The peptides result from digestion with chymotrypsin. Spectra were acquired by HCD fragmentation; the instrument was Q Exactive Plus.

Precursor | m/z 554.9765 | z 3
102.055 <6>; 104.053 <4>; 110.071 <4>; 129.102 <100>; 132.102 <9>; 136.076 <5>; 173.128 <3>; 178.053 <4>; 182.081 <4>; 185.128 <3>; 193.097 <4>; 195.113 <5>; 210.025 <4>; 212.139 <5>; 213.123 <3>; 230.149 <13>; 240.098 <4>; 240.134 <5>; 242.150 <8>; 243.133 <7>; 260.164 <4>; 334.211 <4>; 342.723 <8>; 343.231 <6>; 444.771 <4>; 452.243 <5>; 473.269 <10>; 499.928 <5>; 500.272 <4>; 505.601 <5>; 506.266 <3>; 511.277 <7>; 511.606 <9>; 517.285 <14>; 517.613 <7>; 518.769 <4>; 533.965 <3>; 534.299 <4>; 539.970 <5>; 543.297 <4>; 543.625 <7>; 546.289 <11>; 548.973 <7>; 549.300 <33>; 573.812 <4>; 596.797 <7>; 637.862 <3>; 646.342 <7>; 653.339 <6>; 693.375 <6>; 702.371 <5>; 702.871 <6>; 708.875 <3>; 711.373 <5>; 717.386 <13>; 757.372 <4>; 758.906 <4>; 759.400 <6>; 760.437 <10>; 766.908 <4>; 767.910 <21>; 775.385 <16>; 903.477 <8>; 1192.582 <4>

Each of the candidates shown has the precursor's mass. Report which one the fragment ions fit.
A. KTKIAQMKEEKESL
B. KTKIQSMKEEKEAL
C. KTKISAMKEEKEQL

Option: C; peptide: KTKISAMKEEKEQL. How many b and y ions does each candidate match? 7 for A, 7 for B and 16 for C.

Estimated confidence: 0.99
Assigned peaks: 549.300 (prec-17^3+) | 767.910 (y13^2+) | 775.385 (y6) | 717.386 (y12^2+) | 230.149 (b2) | 760.437 (b7) | 132.102 (y1) | 242.150 (y2-18) | 903.477 (y7) | 548.973 (prec-18^3+) | 243.133 (y2-17) | 646.342 (y5) | 596.797 (y10^2+) | 693.375 (b12-18^2+) | 759.400 (y13-17^2+) | 653.339 (y11^2+) | 102.055 (immonium E) | 343.231 (internal TKI) | 212.139 (b2-18) | 452.243 (y7^2+) | 104.053 (immonium M) | 1192.582 (y10) | 260.164 (y2) | 500.272 (y4-17) | 758.906 (y13-18^2+) | 757.372 (y6-18) | 444.771 (b8^2+) | 573.812 (b10^2+) | 637.862 (b11^2+) | 708.875 (y12-17^2+) | 213.123 (b2-17)